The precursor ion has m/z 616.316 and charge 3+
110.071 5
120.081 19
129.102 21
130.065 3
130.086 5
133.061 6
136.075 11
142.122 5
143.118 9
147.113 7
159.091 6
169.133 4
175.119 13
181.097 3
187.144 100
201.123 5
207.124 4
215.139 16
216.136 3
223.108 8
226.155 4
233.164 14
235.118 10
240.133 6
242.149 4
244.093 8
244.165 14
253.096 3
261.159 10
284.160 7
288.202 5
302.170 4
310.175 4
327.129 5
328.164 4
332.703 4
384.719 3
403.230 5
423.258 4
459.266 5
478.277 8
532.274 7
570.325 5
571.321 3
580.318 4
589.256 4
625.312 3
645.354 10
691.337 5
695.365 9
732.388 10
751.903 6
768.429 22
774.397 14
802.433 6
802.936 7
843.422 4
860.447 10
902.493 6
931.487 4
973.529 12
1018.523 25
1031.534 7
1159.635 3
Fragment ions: 175.12 (y1), 403.23 (y3), 532.27 (y4), 645.35 (y5), 774.40 (y6), 902.49 (y7), 1031.53 (y8), 1159.64 (y9), 580.32 (y9++), 695.37 (y11++), 751.90 (y12++), 802.43 (y13++), 244.09 (b2), 327.13 (b3-H2O), 802.94 (y13++ iso1)
Peptide: DQTLTEKEKEIEVER
Estimated probability: 0.99
Matched intensity: 19%
Bond coverage: 11 of 14
From protein: Guanylate-binding protein 1 (GBP1, P32455)
Observed mass: 1845.926 Da
Residues the ladder does not order: D1-Q2, T5-E6, V13-E14

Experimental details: Origin (species): Homo sapiens. The technique used to fragment the peptides was HCD.